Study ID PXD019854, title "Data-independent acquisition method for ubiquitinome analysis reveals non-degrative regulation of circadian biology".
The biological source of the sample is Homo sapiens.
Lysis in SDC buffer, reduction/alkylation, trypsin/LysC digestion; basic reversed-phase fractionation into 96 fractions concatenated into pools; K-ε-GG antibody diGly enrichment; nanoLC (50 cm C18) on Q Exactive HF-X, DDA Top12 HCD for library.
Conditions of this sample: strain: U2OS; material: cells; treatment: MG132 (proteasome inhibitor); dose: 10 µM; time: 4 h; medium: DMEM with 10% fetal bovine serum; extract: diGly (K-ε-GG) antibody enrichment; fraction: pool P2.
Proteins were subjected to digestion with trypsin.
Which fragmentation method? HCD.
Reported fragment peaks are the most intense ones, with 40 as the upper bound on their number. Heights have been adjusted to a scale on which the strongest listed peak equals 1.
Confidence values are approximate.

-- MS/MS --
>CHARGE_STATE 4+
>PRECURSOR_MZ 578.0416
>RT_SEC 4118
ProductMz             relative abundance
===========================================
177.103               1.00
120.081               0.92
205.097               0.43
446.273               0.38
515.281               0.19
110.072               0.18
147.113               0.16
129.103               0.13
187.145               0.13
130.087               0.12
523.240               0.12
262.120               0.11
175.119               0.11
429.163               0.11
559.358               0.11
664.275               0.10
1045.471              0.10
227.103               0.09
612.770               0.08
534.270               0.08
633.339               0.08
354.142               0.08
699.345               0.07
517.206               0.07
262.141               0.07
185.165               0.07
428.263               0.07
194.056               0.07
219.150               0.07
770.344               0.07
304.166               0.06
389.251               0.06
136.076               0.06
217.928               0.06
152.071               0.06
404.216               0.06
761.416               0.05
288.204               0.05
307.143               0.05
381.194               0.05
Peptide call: DTHYFIK[GG]TTTPESDLGTLR 0.99
PTMs: a diglycine remnant of ubiquitin on K7
Formula: C101H157N27O35
Precursor mass error: +1.6 ppm
Protein match: Teneurin-3 (TENM3, Q9P273)
Location: 2545-2563
Order not shown by the fragments: D1-H3, I6-E12, S13-D14
Peak labels: 110.072 [Imm-H], 120.081 [Imm-F], 136.076 [Imm-Y], 175.119 [y1], 288.204 [y2], 354.142 [b3], 389.251 [y3], 428.263 [y4-H2O], 429.163 [int. PESD], 446.273 [y4], 517.206 [b4], 559.358 [y5], 664.275 [b5], 761.416 [y7]